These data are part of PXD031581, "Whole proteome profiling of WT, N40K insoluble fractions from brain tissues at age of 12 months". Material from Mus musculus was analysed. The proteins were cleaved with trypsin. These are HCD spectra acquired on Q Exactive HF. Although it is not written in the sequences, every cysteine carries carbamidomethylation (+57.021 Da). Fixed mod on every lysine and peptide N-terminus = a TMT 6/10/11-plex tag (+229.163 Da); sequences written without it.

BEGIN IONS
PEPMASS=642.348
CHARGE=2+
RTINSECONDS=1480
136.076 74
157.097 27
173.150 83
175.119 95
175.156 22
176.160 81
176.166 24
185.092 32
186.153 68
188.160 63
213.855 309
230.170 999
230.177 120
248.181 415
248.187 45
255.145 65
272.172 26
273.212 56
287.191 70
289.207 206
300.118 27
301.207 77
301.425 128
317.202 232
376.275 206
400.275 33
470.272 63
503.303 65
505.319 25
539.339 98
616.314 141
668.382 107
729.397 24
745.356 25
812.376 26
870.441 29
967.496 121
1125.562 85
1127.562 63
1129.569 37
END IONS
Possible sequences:
1. SPSDEYK [firm, 98%]
Mods: only the fixed ones
Molecular formula: C51[13C]8H92N10[15N]2O19
Theoretical neutral mass: 1282.6811 Da
Backbone bonds with an ion: 5 of 6
Observed mass: 1282.681 Da
Peak labels: 376.28 -> y1; 539.34 -> y2; 668.38 -> y3; 870.44 -> y5; 967.50 -> y6; 317.20 -> b1; 616.31 -> b4; 745.36 -> b5; 289.21 -> a1; 300.12 -> PSD internal; 136.08 -> Imm-Y; 230.17 -> tag ion